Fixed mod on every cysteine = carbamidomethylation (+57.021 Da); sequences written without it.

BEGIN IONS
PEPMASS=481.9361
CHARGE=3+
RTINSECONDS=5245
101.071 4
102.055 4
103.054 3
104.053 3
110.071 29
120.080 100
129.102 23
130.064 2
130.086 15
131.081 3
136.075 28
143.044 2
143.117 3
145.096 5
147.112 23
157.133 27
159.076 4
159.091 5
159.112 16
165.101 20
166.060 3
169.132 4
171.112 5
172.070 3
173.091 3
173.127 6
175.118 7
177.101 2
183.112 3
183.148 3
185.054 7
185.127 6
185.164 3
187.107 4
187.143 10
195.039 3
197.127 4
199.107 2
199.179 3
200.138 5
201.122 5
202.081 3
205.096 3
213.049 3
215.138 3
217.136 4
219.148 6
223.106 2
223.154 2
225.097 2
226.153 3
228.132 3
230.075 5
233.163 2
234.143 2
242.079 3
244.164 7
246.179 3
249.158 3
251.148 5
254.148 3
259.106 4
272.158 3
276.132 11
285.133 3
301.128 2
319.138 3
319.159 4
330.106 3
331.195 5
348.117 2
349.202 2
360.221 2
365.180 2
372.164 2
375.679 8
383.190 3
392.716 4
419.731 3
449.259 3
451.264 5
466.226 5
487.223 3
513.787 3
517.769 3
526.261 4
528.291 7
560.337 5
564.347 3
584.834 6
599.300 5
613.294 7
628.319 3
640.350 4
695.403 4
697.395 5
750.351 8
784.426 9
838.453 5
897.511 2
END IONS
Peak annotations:
ion	m/z
y1	147.112
y2	246.179
y3	360.221
y5	560.337
y6	697.395
y6^2+	349.202
y7	784.426
y7^2+	392.716
y8	897.511
y8^2+	449.259
y10^2+	528.291
y11^2+	584.834
b2	276.132
y1-H2O	129.102
y1-NH3	130.086
y5-NH3^2+	272.158
b2-NH3	259.106
immonium Q	101.071
immonium H	110.071
immonium F	120.080
Proposed peptide: FQLGTLSHSLNVK
Confidence: 99%
Lower-ranked matches: nothing close
Formula: C65H106N18O19
Calculated monoisotopic mass: 1442.7882 Da
Explained intensity: 40%
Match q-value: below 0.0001
From protein: AP-3 complex subunit beta (AP3B1, A0A671V2W2)
Residues: 629-641
Protein's organism: Sparus aurata
Probable second peptide in the scan: DNYSTIHFFGDK (3+, m/z 481.89): b2 230.075, y3 319.159, y4 466.226, y5 613.294, y6 750.351

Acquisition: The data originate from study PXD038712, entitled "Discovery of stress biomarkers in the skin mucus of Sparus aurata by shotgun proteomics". The sample was taken from Sparus aurata. Sample conditions: material: skin mucus; treatment: hypoxia. Proteins were subjected to digestion with trypsin. Instrument for these spectra: Q Exactive.